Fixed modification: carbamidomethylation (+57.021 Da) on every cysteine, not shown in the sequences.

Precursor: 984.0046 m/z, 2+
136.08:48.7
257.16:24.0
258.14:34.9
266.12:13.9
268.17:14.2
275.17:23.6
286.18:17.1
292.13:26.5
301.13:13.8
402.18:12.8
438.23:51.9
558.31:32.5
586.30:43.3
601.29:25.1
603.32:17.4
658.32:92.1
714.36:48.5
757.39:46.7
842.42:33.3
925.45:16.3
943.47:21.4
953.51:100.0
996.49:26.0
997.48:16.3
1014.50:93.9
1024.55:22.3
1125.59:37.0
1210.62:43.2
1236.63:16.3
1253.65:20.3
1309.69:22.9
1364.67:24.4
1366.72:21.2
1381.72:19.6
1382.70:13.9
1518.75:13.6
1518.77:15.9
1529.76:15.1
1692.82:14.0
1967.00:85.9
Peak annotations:
275.17 y2
438.23 y3
601.29 y4
658.32 y5
757.39 y6
953.51 y8
1024.55 y9
1125.59 y10
1253.65 y11
1381.72 y12
1518.77 y13
286.18 b3
586.30 b5
714.36 b6
842.42 b7
943.47 b8
1014.50 b9
1210.62 b11
1309.69 b12
1366.72 b13
1529.76 b14
1692.82 b15
257.16 y2-H2O
258.14 y2-NH3
1236.63 y11-NH3
1364.67 y12-NH3
268.17 b3-H2O
925.45 b8-H2O
996.49 b9-H2O
997.48 b9-NH3
558.31 a5
1967.00 precursor
266.12 internal-HQ
292.13 internal-YQ
301.13 internal-YH
402.18 internal-TYH
136.08 immonium Y
Best candidate: LATYHQQTAPVVGYYQK
Match confidence: 99%
Could also be: -
Mods: none
Monoisotopic mass: 1965.9949 Da
Explained intensity: 96%
Cleavages seen: 12 of 16
Species: Verticillium dahliae
Neutral mass: 1965.995 Da
Residues the ladder does not order: L1-T3, P10-V11, Q16-K17

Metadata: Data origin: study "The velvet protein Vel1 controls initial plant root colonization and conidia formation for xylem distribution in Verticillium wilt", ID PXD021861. The sample under study is from Verticillium dahliae JR2. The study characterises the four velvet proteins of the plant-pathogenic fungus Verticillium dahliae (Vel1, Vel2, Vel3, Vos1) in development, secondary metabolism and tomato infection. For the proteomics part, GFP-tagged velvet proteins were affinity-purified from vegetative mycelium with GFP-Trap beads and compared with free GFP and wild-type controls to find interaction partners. Experimental condition: strain: JR2; material: mycelium; medium: potato dextrose medium; time: 72 h growth; extract: GFP-Trap affinity pull-down. Enzymatic digestion was performed using trypsin. Which instrument? Q Exactive HF. Charge deconvolution was applied to those fragments whose charge was readable.